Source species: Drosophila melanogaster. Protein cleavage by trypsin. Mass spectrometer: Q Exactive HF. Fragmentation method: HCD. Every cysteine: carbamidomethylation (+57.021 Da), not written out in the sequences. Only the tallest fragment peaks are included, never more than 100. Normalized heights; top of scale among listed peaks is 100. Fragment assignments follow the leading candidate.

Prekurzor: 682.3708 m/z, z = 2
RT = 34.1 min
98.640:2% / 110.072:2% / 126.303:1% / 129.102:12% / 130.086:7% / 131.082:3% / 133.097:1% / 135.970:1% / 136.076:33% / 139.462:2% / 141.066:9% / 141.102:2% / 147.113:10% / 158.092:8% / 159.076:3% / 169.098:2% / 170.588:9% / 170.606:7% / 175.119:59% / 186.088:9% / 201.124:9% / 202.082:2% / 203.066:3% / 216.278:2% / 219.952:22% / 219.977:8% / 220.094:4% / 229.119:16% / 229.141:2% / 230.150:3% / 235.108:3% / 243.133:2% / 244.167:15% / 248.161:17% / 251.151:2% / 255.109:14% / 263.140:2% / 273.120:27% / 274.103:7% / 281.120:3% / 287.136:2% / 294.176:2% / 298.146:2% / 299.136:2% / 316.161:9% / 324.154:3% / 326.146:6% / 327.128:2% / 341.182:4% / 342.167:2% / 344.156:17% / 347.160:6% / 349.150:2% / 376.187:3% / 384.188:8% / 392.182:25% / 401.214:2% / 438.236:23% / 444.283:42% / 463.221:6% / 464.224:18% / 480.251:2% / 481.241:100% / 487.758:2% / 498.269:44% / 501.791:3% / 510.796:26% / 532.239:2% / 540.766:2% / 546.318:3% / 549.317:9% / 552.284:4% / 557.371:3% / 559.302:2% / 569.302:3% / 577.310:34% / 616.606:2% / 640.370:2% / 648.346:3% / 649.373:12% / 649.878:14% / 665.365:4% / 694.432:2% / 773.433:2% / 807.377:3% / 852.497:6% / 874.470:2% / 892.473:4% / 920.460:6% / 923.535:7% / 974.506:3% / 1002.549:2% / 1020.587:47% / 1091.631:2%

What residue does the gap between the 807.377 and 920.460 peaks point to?
They sit 113.083 apart, and that matches leucine or isoleucine (L/I) (residue mass 113.084).

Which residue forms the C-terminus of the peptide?
Lysine, symbol K.

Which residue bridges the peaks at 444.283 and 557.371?
They sit 113.088 apart, and that matches leucine or isoleucine (L/I) (residue mass 113.084).

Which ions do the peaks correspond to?
147.113 (y1), 248.161 (y2), 444.283 (y4), 557.371 (y5), 694.432 (y6), 852.497 (y8), 923.535 (y9), 1020.587 (y10), 510.796 (y10++), 1091.631 (y11), 546.318 (y11++), 159.076 (b2), 273.120 (b3), 344.156 (b4), 807.377 (b9), 920.460 (b10), 129.102 (y1-H2O), 130.086 (y1-NH3), 230.150 (y2-H2O), 501.791 (y10-H2O++), 141.066 (b2-H2O), 255.109 (b3-H2O), 326.146 (b4-H2O), 327.128 (b4-NH3), 131.082 (a2), 316.161 (a4), 287.136 (int. TNA), 384.188 (int. TNAP), 464.224 (int. PAGTH), 577.310 (int. PAGTHI), 110.072 (Imm-H)

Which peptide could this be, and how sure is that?
GTNAPAGTHIPVTK - 0.99

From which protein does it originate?
peptide chain release factor N(5)-glutamine methyltransferase (HemK1, Q95R65), residues 27 to 40; number of other genes with the same peptide: 2.

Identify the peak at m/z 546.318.
m/z 546.318 corresponds to y11++, i.e. the last 11 residues (APAGTHIPVTK), charge 2+.

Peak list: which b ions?
b2, b3, b4, b9 and b10.

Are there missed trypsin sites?
None were missed.